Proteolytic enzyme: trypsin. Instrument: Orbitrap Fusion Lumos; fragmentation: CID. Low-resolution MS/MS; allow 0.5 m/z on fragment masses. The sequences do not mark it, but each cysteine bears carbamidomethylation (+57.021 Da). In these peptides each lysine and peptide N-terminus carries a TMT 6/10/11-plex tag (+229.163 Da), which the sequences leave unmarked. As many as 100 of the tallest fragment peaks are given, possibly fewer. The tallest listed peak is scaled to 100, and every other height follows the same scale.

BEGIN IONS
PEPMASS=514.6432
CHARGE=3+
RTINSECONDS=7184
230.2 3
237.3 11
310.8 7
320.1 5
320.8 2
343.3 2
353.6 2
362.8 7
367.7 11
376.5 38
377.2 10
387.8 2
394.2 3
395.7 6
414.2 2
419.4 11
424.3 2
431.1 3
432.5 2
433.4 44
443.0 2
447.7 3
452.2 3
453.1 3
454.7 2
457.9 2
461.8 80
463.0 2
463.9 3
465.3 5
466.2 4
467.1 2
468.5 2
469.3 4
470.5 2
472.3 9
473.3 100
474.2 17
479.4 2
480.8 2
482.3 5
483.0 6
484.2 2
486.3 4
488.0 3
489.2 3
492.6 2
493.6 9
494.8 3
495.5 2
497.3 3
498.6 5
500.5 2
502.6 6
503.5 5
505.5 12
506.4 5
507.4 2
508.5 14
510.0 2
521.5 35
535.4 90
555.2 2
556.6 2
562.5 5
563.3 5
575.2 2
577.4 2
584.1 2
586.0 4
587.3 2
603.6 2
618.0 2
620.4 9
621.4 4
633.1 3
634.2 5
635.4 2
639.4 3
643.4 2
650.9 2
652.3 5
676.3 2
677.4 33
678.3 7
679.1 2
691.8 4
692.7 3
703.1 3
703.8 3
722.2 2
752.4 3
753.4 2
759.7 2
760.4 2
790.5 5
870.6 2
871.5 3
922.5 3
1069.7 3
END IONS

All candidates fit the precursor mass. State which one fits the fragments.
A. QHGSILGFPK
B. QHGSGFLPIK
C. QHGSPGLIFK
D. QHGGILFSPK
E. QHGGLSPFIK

Answer: A, QHGSILGFPK.

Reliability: confident, 99%
Explained peaks:
237.3  y_2²⁺
367.7  b_5-H2O²⁺
376.5  y_1 or b_5²⁺
433.4  b_6²⁺
461.8  b_7²⁺
473.3  y_2
474.2  y_2+i
535.4  b_8²⁺
620.4  y_3
639.4  b_4
677.4  y_4
678.3  y_4+i
752.4  b_5
753.4  b_5+i
790.5  y_5
922.5  b_7
1069.7  b_8